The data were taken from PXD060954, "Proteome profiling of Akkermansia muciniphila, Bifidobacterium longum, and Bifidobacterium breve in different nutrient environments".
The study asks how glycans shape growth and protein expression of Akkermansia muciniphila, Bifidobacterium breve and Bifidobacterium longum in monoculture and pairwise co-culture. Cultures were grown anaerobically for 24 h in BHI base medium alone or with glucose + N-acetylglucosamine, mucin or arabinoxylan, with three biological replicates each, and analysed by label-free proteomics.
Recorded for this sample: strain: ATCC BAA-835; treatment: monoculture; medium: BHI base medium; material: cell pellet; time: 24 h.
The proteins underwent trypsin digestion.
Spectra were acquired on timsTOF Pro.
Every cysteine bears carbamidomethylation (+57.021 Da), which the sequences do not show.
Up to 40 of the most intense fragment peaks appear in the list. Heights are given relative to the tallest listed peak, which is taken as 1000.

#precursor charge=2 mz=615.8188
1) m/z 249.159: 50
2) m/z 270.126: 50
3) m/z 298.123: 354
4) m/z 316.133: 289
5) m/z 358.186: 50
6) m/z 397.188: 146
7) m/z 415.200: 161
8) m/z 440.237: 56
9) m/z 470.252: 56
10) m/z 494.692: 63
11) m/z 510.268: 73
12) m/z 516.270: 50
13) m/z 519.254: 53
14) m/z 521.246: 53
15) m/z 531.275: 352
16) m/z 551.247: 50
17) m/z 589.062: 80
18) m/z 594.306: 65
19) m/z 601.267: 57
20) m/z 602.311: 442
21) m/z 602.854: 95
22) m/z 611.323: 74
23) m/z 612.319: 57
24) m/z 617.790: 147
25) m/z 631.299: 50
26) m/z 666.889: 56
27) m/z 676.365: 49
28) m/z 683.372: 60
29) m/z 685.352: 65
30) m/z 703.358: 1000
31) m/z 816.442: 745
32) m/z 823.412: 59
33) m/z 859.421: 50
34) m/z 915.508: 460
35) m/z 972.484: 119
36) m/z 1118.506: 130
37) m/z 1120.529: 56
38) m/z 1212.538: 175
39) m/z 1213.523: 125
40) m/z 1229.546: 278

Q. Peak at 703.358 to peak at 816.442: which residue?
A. With a residue mass of 113.084, leucine or isoleucine (L/I) matches the gap of 113.084.

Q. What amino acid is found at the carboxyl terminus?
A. Lysine [K].

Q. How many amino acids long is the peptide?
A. Length: 11 residues.

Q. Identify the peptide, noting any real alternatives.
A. {"EWVITAPEGTK": "firm"}

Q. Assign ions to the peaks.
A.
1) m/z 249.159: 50 unknown
2) m/z 270.126: 50 unknown
3) m/z 298.123: 354 unknown
4) m/z 316.133: 289 unknown
5) m/z 358.186: 50 unknown
6) m/z 397.188: 146 b3-18
7) m/z 415.200: 161 b3
8) m/z 440.237: 56 unknown
9) m/z 470.252: 56 unknown
10) m/z 494.692: 63 unknown
11) m/z 510.268: 73 b4-18
12) m/z 516.270: 50 unknown
13) m/z 519.254: 53 unknown
14) m/z 521.246: 53 unknown
15) m/z 531.275: 352 y5
16) m/z 551.247: 50 unknown
17) m/z 589.062: 80 unknown
18) m/z 594.306: 65 unknown
19) m/z 601.267: 57 unknown
20) m/z 602.311: 442 y6
21) m/z 602.854: 95 unknown
22) m/z 611.323: 74 unknown
23) m/z 612.319: 57 unknown
24) m/z 617.790: 147 unknown
25) m/z 631.299: 50 unknown
26) m/z 666.889: 56 unknown
27) m/z 676.365: 49 unknown
28) m/z 683.372: 60 unknown
29) m/z 685.352: 65 y7-18
30) m/z 703.358: 1000 y7
31) m/z 816.442: 745 y8
32) m/z 823.412: 59 unknown
33) m/z 859.421: 50 unknown
34) m/z 915.508: 460 y9
35) m/z 972.484: 119 unknown
36) m/z 1118.506: 130 unknown
37) m/z 1120.529: 56 unknown
38) m/z 1212.538: 175 unknown
39) m/z 1213.523: 125 unknown
40) m/z 1229.546: 278 unknown

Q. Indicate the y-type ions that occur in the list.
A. y5, y6, y7, y8 and y9.

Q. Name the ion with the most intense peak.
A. For m/z 703.358, the assignment is y7: the last 7 residues (TAPEGTK), charge 1+.